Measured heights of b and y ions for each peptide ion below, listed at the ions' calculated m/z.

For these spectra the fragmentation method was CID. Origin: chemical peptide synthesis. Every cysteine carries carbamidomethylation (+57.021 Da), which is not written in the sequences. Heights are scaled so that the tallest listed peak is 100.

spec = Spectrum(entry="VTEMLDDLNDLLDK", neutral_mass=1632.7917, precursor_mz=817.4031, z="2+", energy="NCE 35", ions=[(262.140, 7, "y2"), (330.166, 5, "b3"), (375.224, 11, "y3"), (461.206, 7, "b4"), (488.308, 9, "y4"), (574.291, 13, "b5"), (587.304, 3, "y10(2+)"), (603.335, 13, "y5"), (652.824, 2, "y11(2+)"), (689.317, 11, "b6"), (717.378, 53, "y6"), (767.869, 14, "y13(2+)"), (804.344, 4, "b7"), (830.462, 17, "y7"), (917.428, 10, "b8"), (945.489, 33, "y8"), (1031.471, 5, "b9"), (1060.516, 100, "y9"), (1146.498, 6, "b10"), (1173.600, 49, "y10"), (1259.582, 10, "b11"), (1304.640, 23, "y11"), (1372.667, 8, "b12"), (1433.683, 9, "y12"), (1487.693, 4, "b13")])

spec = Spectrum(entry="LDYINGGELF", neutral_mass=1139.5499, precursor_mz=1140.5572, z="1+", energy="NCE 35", ions=[(392.182, 1, "b3"), (408.213, 3, "y3"), (505.266, 2, "b4"), (522.256, 4, "y5"), (619.309, 17, "b5"), (636.299, 15, "y6"), (676.330, 5, "b6"), (733.352, 4, "b7"), (749.383, 23, "y7"), (862.394, 63, "b8"), (912.446, 2, "y8"), (975.478, 100, "b9"), (1027.473, 2, "y9")])

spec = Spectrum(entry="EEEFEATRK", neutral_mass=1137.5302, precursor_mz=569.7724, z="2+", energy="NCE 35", ions=[(259.092, 12, "b2"), (376.208, 38, "y6(2+)"), (388.135, 25, "b3"), (404.262, 38, "y3"), (440.730, 88, "y7(2+)"), (475.299, 100, "y4"), (496.720, 25, "b8(2+)"), (505.251, 50, "y8(2+)"), (604.341, 88, "y5"), (751.410, 88, "y6"), (880.452, 50, "y7"), (992.432, 38, "b8")])

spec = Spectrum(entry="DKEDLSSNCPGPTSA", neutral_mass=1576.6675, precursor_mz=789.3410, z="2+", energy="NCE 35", ions=[(244.129, 1, "b2"), (373.172, 4, "b3"), (375.187, 10, "y4"), (432.209, 5, "y5"), (488.199, 8, "b4"), (529.262, 100, "y6"), (573.740, 3, "b10(2+)"), (601.283, 58, "b5"), (602.251, 13, "b11(2+)"), (650.777, 2, "b12(2+)"), (688.315, 37, "b6"), (689.292, 49, "y7"), (701.301, 31, "b13(2+)"), (731.828, 5, "y14(2+)"), (744.817, 32, "b14(2+)"), (775.347, 11, "b7"), (803.335, 8, "y8"), (889.390, 26, "b8"), (890.367, 45, "y9"), (977.399, 66, "y10"), (1049.420, 77, "b9"), (1090.483, 9, "y11"), (1146.473, 5, "b10"), (1203.495, 18, "b11"), (1205.510, 7, "y12"), (1334.553, 4, "y13"), (1401.595, 2, "b13")])

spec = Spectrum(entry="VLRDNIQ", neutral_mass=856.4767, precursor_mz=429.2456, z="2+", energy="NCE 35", ions=[(147.076, 34, "y1"), (213.160, 6, "b2"), (242.648, 1, "b4(2+)"), (260.160, 5, "y2"), (356.211, 4, "b6(2+)"), (369.261, 4, "b3"), (374.203, 1, "y3"), (379.711, 2, "y6(2+)"), (484.288, 2, "b4"), (489.230, 1, "y4"), (598.331, 7, "b5"), (645.331, 17, "y5"), (711.415, 100, "b6"), (758.416, 3, "y6")])

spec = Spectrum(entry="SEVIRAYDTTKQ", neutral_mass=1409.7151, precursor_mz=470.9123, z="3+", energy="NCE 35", ions=[(188.613, 10, "y3(2+)"), (217.082, 24, "b2"), (316.150, 5, "b3"), (376.219, 2, "y3"), (378.182, 2, "y6(2+)"), (410.222, 4, "b7(2+)"), (413.701, 2, "y7(2+)"), (429.234, 3, "b4"), (477.267, 2, "y4"), (491.751, 9, "y8(2+)"), (548.293, 27, "y9(2+)"), (585.336, 1, "b5"), (592.294, 8, "y5"), (597.828, 100, "y10(2+)"), (632.830, 2, "b11(2+)"), (656.373, 2, "b6"), (662.349, 3, "y11(2+)")])

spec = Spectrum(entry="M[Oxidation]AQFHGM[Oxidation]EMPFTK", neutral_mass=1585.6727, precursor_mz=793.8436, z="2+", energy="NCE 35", ions=[(347.138, 29, "b3"), (492.282, 86, "y4"), (494.207, 14, "b4"), (548.206, 14, "b9(2+)"), (631.266, 43, "b5"), (670.267, 14, "b11(2+)"), (684.807, 29, "y11(2+)"), (688.287, 29, "b6"), (720.326, 29, "y12(2+)"), (752.365, 57, "y6"), (956.422, 100, "y8"), (1093.480, 71, "y9"), (1095.406, 86, "b9"), (1240.549, 29, "y10"), (1339.527, 14, "b11")])

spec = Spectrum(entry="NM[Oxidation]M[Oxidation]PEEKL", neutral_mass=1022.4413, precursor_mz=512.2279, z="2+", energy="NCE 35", ions=[(260.197, 37, "y2"), (262.086, 52, "b2"), (308.171, 1, "y5(2+)"), (381.689, 3, "y6(2+)"), (389.239, 43, "y3"), (409.121, 57, "b3"), (446.681, 27, "b7(2+)"), (455.206, 42, "y7(2+)"), (506.174, 10, "b4"), (615.335, 100, "y5"), (635.216, 45, "b5"), (762.370, 74, "y6"), (764.259, 91, "b6"), (892.354, 10, "b7"), (909.406, 1, "y7")])

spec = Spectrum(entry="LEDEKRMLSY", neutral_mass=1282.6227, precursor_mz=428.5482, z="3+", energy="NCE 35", ions=[(182.081, 9, "y1"), (243.134, 14, "b2"), (269.113, 3, "y2"), (358.161, 8, "b3"), (399.221, 5, "y6(2+)"), (463.742, 22, "y7(2+)"), (487.203, 2, "b4"), (508.266, 5, "b8(2+)"), (513.238, 2, "y4"), (521.255, 100, "y8(2+)"), (551.782, 19, "b9(2+)"), (585.777, 77, "y9(2+)")])